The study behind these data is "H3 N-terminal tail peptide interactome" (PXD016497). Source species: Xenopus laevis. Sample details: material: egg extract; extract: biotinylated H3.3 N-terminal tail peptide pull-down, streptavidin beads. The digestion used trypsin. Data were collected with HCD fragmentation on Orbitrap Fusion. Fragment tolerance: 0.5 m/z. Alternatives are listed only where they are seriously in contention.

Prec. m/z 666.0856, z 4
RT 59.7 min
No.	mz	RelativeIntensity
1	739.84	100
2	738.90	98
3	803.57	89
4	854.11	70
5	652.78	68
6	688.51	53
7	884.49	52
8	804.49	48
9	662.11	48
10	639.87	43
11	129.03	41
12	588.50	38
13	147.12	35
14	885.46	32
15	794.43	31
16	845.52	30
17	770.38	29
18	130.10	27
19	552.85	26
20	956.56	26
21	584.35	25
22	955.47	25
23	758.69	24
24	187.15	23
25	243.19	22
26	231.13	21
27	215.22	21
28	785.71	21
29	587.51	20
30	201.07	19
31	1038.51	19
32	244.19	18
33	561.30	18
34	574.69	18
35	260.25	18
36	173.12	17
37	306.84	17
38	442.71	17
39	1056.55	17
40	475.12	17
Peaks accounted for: {"129.03": "y1-H2O", "147.12": "y1", "243.19": "y2-NH3", "260.25": "y2", "442.71": "b7++", "475.12": "y4", "552.85": "y9++", "588.50": "y10++", "652.78": "y11++", "688.51": "y12++", "738.90": "y13++", "770.38": "b14-H2O++", "803.57": "y14++", "854.11": "y15++", "884.49": "b7", "885.46": "b7 isotope", "955.47": "b8", "956.56": "y8-NH3", "1038.51": "b9-H2O", "1056.55": "b9"}
Interpretation: LQRELEDATETAEAMNREVNTLK
Reliability: secure, 99%
Molecular formula: C109H185N33O42S; Precursor error: +2.2 ppm; Bonds covered: 11 of 22; Taxon: Xenopus laevis; Observed mass: 2660.313 Da; Order not fixed by the main ion series: L1-D7, M15-V19, N20-T21